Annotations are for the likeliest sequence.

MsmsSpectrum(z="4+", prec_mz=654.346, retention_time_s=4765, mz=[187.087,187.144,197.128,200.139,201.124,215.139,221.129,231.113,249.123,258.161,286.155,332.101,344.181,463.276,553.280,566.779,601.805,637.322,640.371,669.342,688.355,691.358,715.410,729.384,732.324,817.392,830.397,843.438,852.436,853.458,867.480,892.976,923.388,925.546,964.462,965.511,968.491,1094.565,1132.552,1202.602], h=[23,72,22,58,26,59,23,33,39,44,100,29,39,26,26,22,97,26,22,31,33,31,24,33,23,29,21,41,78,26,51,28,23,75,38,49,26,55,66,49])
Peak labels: 221.129 (a2), 231.113 (b2-H2O), 249.123 (b2), 553.280 (y11++), 601.805 (y12++), 637.322 (y13++), 669.342 (y7), 729.384 (y15++), 830.397 (b8), 843.438 (y17++), 853.458 (y9), 892.976 (y18++), 968.491 (y10), 1202.602 (y12)
Rank 1: FTVGNDPVVDLALAPHDALGSAAHAR
Confidence: fairly high
Modified residues: none
Molecular formula: C115H180N34O36
Matched intensity: 31%
Cleavages seen: 10 of 25
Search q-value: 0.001
Organism: Myxococcus xanthus

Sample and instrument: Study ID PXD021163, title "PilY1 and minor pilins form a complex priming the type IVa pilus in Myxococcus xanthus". Species: Myxococcus xanthus DK 1622. Sample conditions: strain: DK1622 derivative. Protein digestion was performed with trypsin. The mass spectrometer was Q Exactive.